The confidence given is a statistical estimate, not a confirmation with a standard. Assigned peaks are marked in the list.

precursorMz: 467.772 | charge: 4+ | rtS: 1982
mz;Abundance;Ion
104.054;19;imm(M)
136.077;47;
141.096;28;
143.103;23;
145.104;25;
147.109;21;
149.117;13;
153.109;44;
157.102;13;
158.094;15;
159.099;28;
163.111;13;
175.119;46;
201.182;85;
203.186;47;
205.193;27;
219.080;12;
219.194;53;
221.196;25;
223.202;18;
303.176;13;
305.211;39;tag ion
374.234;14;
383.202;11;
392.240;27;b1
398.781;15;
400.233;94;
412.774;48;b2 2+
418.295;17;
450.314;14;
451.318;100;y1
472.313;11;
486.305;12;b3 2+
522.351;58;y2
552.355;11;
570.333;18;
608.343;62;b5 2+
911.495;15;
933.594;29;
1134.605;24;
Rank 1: (itraq8)-SK(itraq8)FEDMAK(itraq8), probability 0.70; or (itraq8)-SK(itraq8)FDEMAK(itraq8), probability 0.30
Different peptides fit this precursor.
Precursor neutral mass: 1867.059 Da

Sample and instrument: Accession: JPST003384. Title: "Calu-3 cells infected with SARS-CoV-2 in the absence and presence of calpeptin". Source organism: Homo sapiens. Proteins were proteolysed with trypsin. Mass spectrometer used: TripleTOF 5600.